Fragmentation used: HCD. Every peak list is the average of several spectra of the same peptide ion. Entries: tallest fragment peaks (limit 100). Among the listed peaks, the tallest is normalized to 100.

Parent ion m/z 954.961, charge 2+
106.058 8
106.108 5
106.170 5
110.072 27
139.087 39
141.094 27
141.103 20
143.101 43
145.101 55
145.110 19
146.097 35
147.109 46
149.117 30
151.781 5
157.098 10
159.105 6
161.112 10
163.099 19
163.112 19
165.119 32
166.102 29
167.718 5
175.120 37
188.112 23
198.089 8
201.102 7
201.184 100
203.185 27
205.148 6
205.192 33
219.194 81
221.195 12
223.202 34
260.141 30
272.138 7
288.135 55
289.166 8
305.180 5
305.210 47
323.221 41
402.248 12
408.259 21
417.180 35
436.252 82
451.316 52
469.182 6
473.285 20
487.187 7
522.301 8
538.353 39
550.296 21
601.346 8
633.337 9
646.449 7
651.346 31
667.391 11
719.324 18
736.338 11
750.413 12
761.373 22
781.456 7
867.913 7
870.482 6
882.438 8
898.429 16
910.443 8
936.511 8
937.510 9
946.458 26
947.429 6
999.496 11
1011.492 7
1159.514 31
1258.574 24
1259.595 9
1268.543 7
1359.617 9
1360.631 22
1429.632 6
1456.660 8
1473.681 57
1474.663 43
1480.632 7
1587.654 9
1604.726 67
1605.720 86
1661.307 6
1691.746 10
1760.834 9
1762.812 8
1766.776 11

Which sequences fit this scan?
{"(+304.21)-MNTVC(+57.02)THC(+57.02)QAINR": "99%"}

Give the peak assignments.
H immonium (110.072), y1 (175.120), y2-NH3 (272.138), y2 (289.166), tag ion (305.210), y3 (402.248), a1 (408.259), b1 (436.252), y4 (473.285), a2 (522.301), b2 (550.296), y5 (601.346), b3-H2O (633.337), b3 (651.346), b4 (750.413), y6 (761.373), b12++ (867.913), a5 (882.438), y7 (898.429), b5 (910.443), precursor-NH3++ (946.458), y8 (999.496), b6 (1011.492), y9 (1159.514), y10 (1258.574), y10 M+1 (1259.595), y11 (1359.617), y12-NH3 (1456.660), y12 (1473.681), y12 M+1 (1474.663)

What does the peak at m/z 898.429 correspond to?
Identity of m/z 898.429: y7 - the last 7 residues (HCQAINR), charge 1+.